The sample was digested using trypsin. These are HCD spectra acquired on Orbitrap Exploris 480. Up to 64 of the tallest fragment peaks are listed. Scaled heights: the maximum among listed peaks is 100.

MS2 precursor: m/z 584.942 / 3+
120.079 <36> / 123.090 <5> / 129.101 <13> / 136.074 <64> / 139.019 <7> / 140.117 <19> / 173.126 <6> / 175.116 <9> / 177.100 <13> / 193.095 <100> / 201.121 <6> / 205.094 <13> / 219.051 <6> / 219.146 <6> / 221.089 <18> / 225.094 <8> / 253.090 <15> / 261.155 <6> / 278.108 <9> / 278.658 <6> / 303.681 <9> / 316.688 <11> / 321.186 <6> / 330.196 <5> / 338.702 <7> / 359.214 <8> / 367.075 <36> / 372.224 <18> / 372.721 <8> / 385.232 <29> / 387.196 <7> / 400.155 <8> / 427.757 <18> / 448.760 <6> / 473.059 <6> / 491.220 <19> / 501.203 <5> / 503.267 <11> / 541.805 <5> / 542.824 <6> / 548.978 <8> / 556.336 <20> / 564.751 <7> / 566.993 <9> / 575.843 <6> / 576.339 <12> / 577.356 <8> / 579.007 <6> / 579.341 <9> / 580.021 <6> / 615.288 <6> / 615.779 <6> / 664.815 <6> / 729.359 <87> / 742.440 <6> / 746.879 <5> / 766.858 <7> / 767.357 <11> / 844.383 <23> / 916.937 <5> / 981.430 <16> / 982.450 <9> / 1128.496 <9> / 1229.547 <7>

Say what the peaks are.
y1 +R	175.116
y4 +AAW	503.267
y6 +PE	729.359
y7 +D	844.383
y8 +H	981.430
y8²⁺	491.220
y9 +F	1128.496
y9²⁺	564.751
y10 +T	1229.547
y10²⁺	615.288
y11²⁺ +V	664.815
y13²⁺ +GF	766.858
b2 +GY	221.089
b3 +G	278.108
a2	193.095
internal VT-CO	173.126
internal GF-CO	177.100
internal VT	201.121
internal GF	205.094
internal HD-CO	225.094
internal HD	253.090
internal FHD	400.155
internal TFHD	501.203
imm. F	120.079
imm. Y	136.074
y13²⁺ isotope	767.357

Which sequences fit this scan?
GYGFVTFHDPEAAWR [firm]

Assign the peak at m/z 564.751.
That's y9²⁺ at m/z 564.751, in other words the last 9 residues (FHDPEAAWR), charge 2+.

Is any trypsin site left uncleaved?
Zero missed sites.